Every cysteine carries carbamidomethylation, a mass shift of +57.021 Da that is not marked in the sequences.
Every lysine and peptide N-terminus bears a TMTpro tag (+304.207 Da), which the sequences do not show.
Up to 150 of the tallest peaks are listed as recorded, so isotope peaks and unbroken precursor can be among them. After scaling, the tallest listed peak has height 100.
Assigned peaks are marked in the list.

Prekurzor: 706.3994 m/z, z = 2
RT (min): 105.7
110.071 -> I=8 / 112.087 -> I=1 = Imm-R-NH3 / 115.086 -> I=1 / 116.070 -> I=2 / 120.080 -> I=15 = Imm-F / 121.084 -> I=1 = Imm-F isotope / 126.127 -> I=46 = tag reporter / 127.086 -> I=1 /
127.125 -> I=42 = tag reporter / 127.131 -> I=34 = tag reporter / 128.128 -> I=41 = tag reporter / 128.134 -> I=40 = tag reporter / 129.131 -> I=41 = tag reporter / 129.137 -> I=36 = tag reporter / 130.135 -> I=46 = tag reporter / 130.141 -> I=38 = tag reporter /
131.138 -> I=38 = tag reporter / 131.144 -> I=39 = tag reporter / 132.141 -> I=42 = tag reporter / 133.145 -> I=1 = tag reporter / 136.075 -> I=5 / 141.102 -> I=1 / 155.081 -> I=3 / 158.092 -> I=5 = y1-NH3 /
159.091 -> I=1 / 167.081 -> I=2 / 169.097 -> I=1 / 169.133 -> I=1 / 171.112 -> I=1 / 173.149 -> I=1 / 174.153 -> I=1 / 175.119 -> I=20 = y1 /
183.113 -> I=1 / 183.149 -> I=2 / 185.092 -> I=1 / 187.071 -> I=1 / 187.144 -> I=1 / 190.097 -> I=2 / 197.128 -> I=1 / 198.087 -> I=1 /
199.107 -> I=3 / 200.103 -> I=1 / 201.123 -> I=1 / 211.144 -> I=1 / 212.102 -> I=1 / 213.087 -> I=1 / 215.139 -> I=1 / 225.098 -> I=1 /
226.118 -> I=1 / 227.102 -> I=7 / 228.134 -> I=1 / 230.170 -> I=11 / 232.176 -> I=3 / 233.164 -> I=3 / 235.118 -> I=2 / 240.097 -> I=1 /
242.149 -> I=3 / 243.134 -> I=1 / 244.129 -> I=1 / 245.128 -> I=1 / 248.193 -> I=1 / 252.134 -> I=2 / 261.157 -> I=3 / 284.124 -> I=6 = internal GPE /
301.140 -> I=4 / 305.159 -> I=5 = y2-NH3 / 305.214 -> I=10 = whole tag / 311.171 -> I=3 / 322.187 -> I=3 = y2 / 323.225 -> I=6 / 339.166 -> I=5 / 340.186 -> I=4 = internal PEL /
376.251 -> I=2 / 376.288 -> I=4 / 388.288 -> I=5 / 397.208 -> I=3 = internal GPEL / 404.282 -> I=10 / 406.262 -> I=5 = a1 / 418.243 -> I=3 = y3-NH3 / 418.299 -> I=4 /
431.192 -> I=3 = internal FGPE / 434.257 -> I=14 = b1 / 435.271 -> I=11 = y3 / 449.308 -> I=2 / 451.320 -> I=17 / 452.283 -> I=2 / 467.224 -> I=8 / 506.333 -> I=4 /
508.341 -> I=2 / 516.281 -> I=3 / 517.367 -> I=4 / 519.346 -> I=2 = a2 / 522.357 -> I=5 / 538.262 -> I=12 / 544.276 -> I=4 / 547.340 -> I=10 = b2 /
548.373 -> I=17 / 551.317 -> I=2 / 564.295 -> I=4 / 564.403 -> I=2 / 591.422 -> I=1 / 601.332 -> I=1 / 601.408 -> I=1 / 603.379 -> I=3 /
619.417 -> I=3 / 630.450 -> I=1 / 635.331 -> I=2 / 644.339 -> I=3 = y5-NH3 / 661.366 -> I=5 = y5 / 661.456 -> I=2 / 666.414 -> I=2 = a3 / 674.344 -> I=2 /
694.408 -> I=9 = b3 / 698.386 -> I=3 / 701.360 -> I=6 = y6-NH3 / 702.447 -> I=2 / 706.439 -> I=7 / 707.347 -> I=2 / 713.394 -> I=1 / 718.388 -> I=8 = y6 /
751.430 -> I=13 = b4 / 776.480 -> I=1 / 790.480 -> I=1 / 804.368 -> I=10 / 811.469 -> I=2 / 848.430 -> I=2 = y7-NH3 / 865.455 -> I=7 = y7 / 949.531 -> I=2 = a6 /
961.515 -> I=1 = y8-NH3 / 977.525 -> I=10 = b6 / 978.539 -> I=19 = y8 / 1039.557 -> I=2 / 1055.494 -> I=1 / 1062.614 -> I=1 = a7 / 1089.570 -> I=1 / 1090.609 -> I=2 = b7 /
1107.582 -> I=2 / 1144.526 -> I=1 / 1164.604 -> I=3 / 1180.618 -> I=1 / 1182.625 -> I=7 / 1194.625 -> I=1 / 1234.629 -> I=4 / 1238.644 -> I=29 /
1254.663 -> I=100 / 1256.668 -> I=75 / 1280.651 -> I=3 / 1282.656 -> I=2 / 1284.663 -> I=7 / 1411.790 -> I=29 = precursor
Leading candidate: ELFGPELFR [0.99]
Modified residues: only the fixed ones
Mass error: +0.7 ppm
Explained intensity: 59%
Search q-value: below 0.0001
Taxon: Mus musculus
Observed mass: 1410.784 Da
Order taken from the database: P5-E6

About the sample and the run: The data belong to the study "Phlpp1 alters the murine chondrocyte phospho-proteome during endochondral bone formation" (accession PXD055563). The sample was sourced from Mus musculus. Experimental condition: material: chondrocytes; extract: total protein (unenriched); fraction: 09. Digest: trypsin. Acquisition instrument: Orbitrap Fusion Lumos.